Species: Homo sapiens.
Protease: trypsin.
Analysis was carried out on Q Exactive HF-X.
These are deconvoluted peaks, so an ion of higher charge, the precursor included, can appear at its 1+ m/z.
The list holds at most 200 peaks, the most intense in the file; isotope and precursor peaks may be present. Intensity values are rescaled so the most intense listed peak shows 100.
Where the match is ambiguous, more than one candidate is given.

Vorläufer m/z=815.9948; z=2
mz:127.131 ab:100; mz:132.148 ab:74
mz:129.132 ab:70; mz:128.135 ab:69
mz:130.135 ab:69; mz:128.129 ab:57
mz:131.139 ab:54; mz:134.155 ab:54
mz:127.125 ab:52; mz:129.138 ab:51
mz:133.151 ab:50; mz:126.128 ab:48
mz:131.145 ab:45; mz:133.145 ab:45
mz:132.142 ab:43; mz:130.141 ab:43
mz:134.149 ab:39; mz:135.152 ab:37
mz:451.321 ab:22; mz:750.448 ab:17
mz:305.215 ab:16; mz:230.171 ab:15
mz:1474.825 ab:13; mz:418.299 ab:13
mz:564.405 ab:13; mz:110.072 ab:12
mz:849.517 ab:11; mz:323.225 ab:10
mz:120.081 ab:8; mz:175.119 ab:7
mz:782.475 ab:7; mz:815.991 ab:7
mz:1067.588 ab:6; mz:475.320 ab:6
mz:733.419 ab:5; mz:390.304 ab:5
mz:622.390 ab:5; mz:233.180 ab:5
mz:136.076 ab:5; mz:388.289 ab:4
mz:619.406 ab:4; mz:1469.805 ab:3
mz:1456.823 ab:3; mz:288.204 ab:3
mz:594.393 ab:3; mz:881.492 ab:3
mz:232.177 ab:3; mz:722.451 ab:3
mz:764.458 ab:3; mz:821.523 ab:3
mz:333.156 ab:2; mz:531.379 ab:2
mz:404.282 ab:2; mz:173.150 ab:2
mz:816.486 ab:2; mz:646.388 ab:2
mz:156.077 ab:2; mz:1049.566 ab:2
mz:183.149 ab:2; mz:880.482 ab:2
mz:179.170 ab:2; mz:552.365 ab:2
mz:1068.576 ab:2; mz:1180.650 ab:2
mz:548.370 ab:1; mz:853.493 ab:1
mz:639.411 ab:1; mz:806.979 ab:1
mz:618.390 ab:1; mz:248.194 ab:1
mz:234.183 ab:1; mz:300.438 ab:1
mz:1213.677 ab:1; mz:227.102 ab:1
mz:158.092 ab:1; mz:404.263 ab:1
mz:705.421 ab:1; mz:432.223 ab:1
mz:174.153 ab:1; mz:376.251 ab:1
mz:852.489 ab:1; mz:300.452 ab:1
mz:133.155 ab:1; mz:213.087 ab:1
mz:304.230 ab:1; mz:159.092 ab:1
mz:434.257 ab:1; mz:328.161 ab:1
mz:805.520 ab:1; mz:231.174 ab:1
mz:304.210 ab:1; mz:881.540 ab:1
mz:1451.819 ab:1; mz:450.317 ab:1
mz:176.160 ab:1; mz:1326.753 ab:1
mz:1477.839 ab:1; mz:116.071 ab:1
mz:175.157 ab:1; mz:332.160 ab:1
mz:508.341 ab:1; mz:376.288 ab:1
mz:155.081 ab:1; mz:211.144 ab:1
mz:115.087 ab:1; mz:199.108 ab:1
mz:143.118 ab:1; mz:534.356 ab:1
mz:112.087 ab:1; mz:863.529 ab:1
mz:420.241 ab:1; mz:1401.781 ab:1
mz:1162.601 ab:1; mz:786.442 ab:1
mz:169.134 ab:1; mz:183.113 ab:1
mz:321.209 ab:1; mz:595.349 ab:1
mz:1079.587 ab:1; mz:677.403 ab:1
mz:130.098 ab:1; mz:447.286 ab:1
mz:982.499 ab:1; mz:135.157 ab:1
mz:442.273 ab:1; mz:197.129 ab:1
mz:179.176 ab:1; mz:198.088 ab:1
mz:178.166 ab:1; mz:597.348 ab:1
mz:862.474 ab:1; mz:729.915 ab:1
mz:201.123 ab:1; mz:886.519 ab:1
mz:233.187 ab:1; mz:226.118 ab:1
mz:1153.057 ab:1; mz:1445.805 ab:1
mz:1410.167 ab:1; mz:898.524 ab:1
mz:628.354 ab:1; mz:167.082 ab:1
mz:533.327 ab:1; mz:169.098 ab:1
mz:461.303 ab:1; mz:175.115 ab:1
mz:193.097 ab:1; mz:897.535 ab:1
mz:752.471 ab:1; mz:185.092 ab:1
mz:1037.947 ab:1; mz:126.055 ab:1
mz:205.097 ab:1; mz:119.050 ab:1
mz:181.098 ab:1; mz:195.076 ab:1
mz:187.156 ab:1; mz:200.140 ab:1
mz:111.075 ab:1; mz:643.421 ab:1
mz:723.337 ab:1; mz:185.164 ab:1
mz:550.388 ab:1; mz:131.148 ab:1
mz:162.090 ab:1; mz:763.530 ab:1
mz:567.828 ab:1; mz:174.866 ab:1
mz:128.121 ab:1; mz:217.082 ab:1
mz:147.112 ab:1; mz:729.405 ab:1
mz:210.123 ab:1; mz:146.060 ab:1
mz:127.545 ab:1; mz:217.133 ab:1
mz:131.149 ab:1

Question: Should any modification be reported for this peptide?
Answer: Yes (a TMTpro tag on the N-terminus, dioxidation on W6 and a TMTpro tag on K8).

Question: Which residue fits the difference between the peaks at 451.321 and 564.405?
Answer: The match is leucine or isoleucine (L/I): gap 113.084, residue mass 113.084.

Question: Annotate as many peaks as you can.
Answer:
ion	m/z
reporter ion	127.131
reporter ion	132.148
reporter ion	129.132
reporter ion	128.135
reporter ion	130.135
reporter ion	128.129
reporter ion	131.139
reporter ion	134.155
reporter ion	127.125
reporter ion	129.138
reporter ion	133.151
reporter ion	126.128
reporter ion	131.145
reporter ion	133.145
reporter ion	132.142
reporter ion	130.141
reporter ion	134.149
reporter ion	135.152
y1	451.321
b4	750.448
whole tag	305.215
b1	418.299
y2	564.405
b5	849.517
immonium F	120.081
y3	782.475
precursor++	815.991
b6	1067.588
b2	475.320
b4-NH3	733.419
a1	390.304
b3	622.390
a3	594.393
a4	722.451
a5	821.523
internal GFQ	333.156
precursor++ 13C	816.486
b6-H2O	1049.566
internal GFQV	432.223
reporter ion	133.155
immonium W	159.092
y4	881.540
internal W(diox)L	332.160
y4-H2O	863.529
reporter ion	135.157
internal GF	205.097
reporter ion	131.148
reporter ion	131.149

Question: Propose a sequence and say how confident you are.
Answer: {"(tmtpro)-LGFQVW(diox)LK(tmtpro)": "highly likely"}

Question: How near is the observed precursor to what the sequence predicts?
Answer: Theoretical m/z = 815.9943, thus error = +0.7 ppm.

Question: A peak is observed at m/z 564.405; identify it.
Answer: m/z 564.405: y2, the last 2 residues (LK), charge 1+.

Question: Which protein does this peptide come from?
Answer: Transgelin (TAGLN, Q01995), residues 50 to 57.

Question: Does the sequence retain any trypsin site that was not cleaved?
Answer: The peptide contains none.